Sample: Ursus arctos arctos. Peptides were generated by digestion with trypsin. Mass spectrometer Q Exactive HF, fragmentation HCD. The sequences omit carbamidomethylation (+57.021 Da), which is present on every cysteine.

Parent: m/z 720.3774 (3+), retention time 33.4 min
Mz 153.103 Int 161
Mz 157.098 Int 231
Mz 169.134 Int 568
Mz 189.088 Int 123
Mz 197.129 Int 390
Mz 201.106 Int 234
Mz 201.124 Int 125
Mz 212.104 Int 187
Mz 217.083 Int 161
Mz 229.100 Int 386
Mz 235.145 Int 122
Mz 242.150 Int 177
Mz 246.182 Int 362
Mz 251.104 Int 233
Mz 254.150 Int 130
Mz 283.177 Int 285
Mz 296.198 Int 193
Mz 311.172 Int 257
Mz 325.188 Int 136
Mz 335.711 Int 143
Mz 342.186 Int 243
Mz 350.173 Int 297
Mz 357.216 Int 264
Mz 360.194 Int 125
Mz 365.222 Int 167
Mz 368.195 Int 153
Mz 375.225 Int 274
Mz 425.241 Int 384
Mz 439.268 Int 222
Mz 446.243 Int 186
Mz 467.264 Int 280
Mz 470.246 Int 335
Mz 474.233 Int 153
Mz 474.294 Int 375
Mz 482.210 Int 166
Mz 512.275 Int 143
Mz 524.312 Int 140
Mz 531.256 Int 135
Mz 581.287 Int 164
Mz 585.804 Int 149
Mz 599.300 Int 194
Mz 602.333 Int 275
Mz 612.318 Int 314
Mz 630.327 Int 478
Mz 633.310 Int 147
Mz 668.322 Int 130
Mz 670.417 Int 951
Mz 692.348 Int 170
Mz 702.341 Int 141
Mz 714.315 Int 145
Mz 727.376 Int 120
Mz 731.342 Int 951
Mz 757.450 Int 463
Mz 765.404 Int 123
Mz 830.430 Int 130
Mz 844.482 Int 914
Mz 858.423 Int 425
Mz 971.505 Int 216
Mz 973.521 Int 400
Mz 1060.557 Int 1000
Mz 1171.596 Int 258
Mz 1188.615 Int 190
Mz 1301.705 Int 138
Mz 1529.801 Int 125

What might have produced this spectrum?
GVGGPVYPMLQSESSPVVEVK
Certainty: confident

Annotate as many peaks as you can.
157.10 (b2), 169.13 (int. PV-28), 189.09 (int. SE-28), 197.13 (int. PV), 201.11 (int. PM-28), 212.10 (int. GGP), 217.08 (int. SE), 229.10 (int. PM), 242.15 (int. LQ), 246.18 (y2), 254.15 (int. GPV), 296.20 (int. PVV), 311.17 (int. VGGP), 335.71 (y6(2+)), 342.19 (int. PML), 357.22 (y3-18), 360.19 (int. PVY), 368.20 (b5), 375.23 (y3), 425.24 (int. PVVE), 439.27 (a6), 467.26 (b6), 470.25 (int. PMLQ), 474.29 (y4), 524.31 (int. PVVEV), 585.80 (y11-18(2+)), 602.33 (a7), 612.32 (b7-18), 630.33 (b7), 670.42 (y6), 727.38 (b8), 757.45 (y7), 765.40 (y14(2+)), 830.43 (a9), 844.48 (y8), 858.42 (b9), 971.51 (b10), 973.52 (y9), 1060.56 (y10), 1171.60 (y11-17), 1188.62 (y11), 1301.71 (y12), 1529.80 (y14)

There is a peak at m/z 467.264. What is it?
m/z 467.264 is assigned as b6, that is, the first 6 residues (GVGGPV), charge 1+.